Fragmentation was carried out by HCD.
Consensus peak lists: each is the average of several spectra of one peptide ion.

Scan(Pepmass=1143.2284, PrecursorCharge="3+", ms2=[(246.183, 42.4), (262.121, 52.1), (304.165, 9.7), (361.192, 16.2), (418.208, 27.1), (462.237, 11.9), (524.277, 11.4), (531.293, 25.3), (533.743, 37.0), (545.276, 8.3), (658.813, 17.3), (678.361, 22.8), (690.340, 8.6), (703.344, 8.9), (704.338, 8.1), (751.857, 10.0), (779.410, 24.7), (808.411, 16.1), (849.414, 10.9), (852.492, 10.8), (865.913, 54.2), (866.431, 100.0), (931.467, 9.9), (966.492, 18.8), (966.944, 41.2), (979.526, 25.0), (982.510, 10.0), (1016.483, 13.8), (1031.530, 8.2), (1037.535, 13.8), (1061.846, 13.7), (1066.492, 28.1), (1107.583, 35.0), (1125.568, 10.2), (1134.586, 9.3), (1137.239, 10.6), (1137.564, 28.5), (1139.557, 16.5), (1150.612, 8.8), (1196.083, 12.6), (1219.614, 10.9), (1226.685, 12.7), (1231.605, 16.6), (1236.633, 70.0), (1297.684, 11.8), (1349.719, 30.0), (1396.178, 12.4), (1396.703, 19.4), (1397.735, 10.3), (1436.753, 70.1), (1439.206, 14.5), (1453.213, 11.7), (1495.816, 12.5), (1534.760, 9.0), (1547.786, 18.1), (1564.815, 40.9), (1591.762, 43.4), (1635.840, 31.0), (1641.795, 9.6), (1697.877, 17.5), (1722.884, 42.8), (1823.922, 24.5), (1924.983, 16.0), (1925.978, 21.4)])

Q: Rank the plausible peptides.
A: RFDRDNFDIHWLDSDVVFLAGTGGGIYDVK
Posterior probability: 99%

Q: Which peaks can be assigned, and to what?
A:
  246.183 y2
  524.277 y4
  533.743 b8^2
  658.813 b10^2
  690.340 b5
  751.857 b11^2
  808.411 y8
  865.913 b13^2
  966.492 y10
  966.944 b15^2
  1016.483 b16^2
  1037.535 y11
  1066.492 b8
  1137.239 prec-H2O^3
  1137.564 prec-NH3^3
  1139.557 b18^2
  1150.612 y12
  1196.083 b19^2
  1231.605 b20^2
  1297.684 y13
  1396.178 b25^2
  1396.703 b25^2 iso1
  1495.816 y15
  1591.762 b28^2
  1697.877 y17
  1925.978 y19